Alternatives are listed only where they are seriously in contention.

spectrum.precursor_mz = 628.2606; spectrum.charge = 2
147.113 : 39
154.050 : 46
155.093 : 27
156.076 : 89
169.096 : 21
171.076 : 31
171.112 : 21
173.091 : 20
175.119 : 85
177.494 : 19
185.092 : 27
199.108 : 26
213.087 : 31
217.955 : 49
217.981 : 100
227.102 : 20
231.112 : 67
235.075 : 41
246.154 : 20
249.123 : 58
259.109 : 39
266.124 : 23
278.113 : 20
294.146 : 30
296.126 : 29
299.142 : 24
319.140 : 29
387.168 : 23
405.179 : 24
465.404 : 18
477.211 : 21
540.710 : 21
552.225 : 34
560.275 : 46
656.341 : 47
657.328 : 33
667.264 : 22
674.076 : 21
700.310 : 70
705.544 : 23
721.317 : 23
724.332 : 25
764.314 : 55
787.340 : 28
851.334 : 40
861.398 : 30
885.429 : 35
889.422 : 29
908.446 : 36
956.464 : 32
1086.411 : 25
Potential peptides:
1) EFQSPDEEM(ox)K (secure)
Mods: oxidation on M9; Molecular formula: C52H78N12O22S; Matched intensity: 24%; Bond coverage: 6 of 9; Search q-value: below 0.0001; From protein: Splicing factor 3B subunit 1 (SF3B1, O75533); Protein positions: 776-785; Species: Homo sapiens; Order not shown by the fragments: E1-Q3
Interpreted peaks:
147.113 : 39 "y1"
154.050 : 46 "none"
155.093 : 27 "none"
156.076 : 89 "none"
169.096 : 21 "none"
171.076 : 31 "none"
171.112 : 21 "none"
173.091 : 20 "none"
175.119 : 85 "none"
177.494 : 19 "none"
185.092 : 27 "none"
199.108 : 26 "none"
213.087 : 31 "none"
217.955 : 49 "none"
217.981 : 100 "none"
227.102 : 20 "none"
231.112 : 67 "none"
235.075 : 41 "none"
246.154 : 20 "none"
249.123 : 58 "a2"
259.109 : 39 "b2-H2O"
266.124 : 23 "none"
278.113 : 20 "none"
294.146 : 30 "y2"
296.126 : 29 "none"
299.142 : 24 "none"
319.140 : 29 "none"
387.168 : 23 "b3-H2O"
405.179 : 24 "b3"
465.404 : 18 "none"
477.211 : 21 "none"
540.710 : 21 "none"
552.225 : 34 "y4"
560.275 : 46 "none"
656.341 : 47 "none"
657.328 : 33 "none"
667.264 : 22 "y5"
674.076 : 21 "none"
700.310 : 70 "y6-CH4SO"
705.544 : 23 "none"
721.317 : 23 "none"
724.332 : 25 "none"
764.314 : 55 "y6"
787.340 : 28 "none"
851.334 : 40 "y7"
861.398 : 30 "none"
885.429 : 35 "none"
889.422 : 29 "none"
908.446 : 36 "none"
956.464 : 32 "none"
1086.411 : 25 "none"

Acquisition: Organism of origin: Homo sapiens. Experimental condition: material: cells; extract: streptavidin pull-down of biotinylated proteins. The digest was prepared with trypsin. Measurements were performed with Q Exactive HF as the instrument. Fragment m/z values are singly charged equivalents where a charge could be assigned, and as recorded otherwise.